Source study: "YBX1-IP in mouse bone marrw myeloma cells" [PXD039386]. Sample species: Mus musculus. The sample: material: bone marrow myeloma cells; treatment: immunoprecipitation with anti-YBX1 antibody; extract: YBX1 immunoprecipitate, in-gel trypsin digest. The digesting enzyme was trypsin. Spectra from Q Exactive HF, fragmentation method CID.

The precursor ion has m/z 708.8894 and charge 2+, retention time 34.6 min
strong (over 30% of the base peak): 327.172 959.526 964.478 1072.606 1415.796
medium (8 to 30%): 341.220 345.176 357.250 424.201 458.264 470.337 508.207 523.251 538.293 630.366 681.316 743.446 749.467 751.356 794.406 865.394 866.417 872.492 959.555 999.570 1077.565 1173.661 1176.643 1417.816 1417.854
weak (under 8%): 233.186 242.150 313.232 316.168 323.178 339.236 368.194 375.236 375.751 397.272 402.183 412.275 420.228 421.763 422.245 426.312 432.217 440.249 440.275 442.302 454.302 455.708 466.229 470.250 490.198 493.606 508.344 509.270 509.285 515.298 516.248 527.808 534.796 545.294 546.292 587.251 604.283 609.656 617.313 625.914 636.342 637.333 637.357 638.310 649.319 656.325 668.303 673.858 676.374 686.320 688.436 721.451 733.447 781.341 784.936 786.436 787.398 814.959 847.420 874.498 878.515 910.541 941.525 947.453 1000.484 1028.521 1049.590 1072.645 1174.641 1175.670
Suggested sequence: GSVTLSEIC(cam)LPLK - near certain
Formula: C62H109N15O20S | Calculated monoisotopic mass: 1415.7694 Da | Matched intensity: 35% | Bonds covered: 8 of 12 | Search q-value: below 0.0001 | Organism: Mus musculus | Order taken from the database: G1-V3, P11-K13
Fragment ions: 327.172 (b4-H2O), 345.176 (b4), 357.250 (y3), 440.249 (b5-H2O), 458.264 (b5), 470.337 (y4), 490.198 (internal SEIC(cam)), 516.248 (internal EIC(cam)L), 527.808 (y9-H2O++), 545.294 (b6), 630.366 (y5), 656.325 (b7-H2O), 743.446 (y6), 872.492 (y7), 941.525 (y8-H2O), 947.453 (b9), 959.526 (y8), 1072.606 (y9), 1173.661 (y10)